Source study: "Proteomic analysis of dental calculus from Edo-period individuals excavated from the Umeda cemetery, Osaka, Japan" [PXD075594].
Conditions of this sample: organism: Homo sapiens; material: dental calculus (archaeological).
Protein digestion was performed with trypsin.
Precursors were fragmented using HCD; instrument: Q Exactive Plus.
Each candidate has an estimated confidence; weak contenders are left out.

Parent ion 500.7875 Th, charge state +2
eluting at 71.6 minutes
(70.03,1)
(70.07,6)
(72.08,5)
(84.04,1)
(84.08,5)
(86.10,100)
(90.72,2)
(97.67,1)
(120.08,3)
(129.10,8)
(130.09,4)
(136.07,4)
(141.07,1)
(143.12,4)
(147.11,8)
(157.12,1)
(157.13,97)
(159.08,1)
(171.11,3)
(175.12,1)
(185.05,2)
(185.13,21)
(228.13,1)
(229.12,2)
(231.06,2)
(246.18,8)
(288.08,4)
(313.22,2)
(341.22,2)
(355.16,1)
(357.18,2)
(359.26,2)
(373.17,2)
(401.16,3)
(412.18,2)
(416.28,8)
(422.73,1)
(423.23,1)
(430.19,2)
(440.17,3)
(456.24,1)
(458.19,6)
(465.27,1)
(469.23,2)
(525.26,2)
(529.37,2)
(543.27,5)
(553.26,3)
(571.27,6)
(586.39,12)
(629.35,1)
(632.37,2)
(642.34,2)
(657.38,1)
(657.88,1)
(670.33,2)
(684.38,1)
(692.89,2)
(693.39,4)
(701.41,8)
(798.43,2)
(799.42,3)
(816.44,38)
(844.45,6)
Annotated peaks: 147.11 y1 +K, 246.18 y2 +V, 359.26 y3 +I, 416.28 y4 +G, 529.37 y5 +L, 586.39 y6 +G, 701.41 y7 +D, 816.44 y8 +N[Deamidated], 465.27 y9²⁺ +L, 185.13 b2 +AL, 129.10 y1-H2O, 130.09 y1-NH3, 684.38 y7-NH3, 798.43 y8-H2O, 799.42 y8-NH3, 157.13 a2, 143.12 internal-GL-CO, 171.11 internal-GL, 228.13 internal-GLG, 229.12 internal-LN[Deamidated], 231.06 internal-N[Deamidated]D, 288.08 internal-N[Deamidated]DG, 341.22 internal-GLGI, 401.16 internal-LN[Deamidated]DG, 72.08 immonium V, 84.08 immonium K-NH3, 86.10 immonium L/I
Candidate peptides: {"ALN[Deamidated]DGLGIVK": "low", "ALN[Deamidated]DGIGIVK": "low"}
Measured neutral mass: 999.560 Da